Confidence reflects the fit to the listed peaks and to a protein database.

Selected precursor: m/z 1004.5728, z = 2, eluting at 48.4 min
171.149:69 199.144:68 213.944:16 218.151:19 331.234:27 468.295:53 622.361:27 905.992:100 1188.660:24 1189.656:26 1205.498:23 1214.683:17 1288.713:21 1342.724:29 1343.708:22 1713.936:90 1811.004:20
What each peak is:
218.15 y2 +AK
331.23 y3 +L
468.30 y4 +H
1188.66 y10
199.14 b2 +VV
171.15 a2
1189.66 y10 M+1
Assignment: VVPPGTGIVHQVNIEHLAK
Estimated confidence: strong, 90%
Alternative assignments: none found
Calculated mass: 2007.1265 Da
Precursor mass error: +2.2 ppm
Backbone bonds with an ion: 5 of 18
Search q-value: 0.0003
Neutral mass: 2007.131 Da
Order taken from the database: P3-V9, H10-E15, A18-K19

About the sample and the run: Sample: Microbacterium sp. Recorded for this sample: strain: HG3. The protein sample was treated with trypsin for digestion. The instrument was Q Exactive HF.